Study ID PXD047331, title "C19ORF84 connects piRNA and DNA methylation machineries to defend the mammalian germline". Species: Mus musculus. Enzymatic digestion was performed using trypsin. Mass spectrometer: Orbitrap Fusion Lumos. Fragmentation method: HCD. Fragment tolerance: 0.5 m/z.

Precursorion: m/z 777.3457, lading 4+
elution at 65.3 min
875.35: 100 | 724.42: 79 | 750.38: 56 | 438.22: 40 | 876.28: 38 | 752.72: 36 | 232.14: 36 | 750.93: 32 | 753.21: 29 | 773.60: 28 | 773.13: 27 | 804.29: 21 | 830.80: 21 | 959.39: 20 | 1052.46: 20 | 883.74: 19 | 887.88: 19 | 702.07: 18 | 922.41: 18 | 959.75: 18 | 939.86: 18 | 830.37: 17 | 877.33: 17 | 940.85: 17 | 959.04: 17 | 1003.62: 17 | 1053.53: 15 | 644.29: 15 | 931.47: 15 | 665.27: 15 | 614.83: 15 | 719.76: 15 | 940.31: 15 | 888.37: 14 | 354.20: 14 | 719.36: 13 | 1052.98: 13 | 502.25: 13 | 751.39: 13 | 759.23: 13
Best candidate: VDQDKDRDC(+57.02)SLDC(+57.02)PSSPQKPLC(+57.02)ASDGR - 90%
Elemental formula: C122H200N40O49S3
Monoisotopic mass: 3105.3550 Da
Share of listed intensity explained: 57%
Backbone bonds with an ion: 8 of 26
Protein: SPARC-related modular calcium-binding protein 2 (Smoc2, Q8CD91)
Protein positions: 32-58
Precursor neutral mass: 3105.354 Da
Residues the ladder does not order: V1-Q3, D4-D12, P14-S16, P17-Q18, P20-L21, C22-D25, G26-R27
Assignments: y2 232.14 | y8^2 438.22 | y9^2 502.25 | y11^2 614.83 | y6 665.27 | y13^2 or b18^3 702.07 | b12^2 724.42 | y14^2 750.38 | p-H2O^4 773.13 | b13^2 804.29 | y15^2 830.80 | y8 875.35 | y8 13C 876.28 | y24^3 922.41 | b16^2 939.86 | y9 1003.62 | b18^2 1052.46